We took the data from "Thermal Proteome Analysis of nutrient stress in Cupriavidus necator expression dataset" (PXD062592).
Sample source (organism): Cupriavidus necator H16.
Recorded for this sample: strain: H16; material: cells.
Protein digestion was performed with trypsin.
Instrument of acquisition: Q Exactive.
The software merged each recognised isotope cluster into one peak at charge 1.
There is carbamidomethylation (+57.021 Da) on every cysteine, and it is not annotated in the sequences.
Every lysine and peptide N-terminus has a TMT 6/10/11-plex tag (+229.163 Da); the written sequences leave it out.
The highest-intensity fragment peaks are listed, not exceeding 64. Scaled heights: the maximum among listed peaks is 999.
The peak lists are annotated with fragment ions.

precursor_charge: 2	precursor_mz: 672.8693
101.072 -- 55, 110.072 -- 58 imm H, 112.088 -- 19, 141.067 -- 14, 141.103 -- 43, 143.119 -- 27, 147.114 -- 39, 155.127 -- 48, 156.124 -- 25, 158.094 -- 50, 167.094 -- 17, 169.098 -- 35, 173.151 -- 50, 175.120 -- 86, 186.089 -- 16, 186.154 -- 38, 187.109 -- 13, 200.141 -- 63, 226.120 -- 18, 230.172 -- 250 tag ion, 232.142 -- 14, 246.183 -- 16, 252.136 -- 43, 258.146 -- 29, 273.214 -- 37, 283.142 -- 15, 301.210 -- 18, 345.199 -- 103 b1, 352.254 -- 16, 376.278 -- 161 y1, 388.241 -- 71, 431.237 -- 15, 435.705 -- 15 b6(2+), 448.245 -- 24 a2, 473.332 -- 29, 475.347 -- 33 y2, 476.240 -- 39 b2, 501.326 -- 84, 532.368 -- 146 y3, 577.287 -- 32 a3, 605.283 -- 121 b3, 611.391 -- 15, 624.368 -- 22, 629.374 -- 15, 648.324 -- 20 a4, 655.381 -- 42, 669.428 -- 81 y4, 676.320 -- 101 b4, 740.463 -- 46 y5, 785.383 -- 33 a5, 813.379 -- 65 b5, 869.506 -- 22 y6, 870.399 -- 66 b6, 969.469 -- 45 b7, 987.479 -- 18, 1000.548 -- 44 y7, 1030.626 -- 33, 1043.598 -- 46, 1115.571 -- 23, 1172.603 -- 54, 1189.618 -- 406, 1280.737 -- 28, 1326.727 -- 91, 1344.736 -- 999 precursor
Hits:
1. DMEAHGVK | 99%
Modifications: only the fixed ones
Chemical formula: C52[13C]8H99N13[15N]2O17S
Calculated mass: 1343.7273 Da
Precursor mass error: -2.4 ppm
Explained intensity: 58%
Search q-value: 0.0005
Protein match: DctP family TRAP transporter solute-binding subunit (H16_A1328, Q0KC03)
Position in protein: 293-300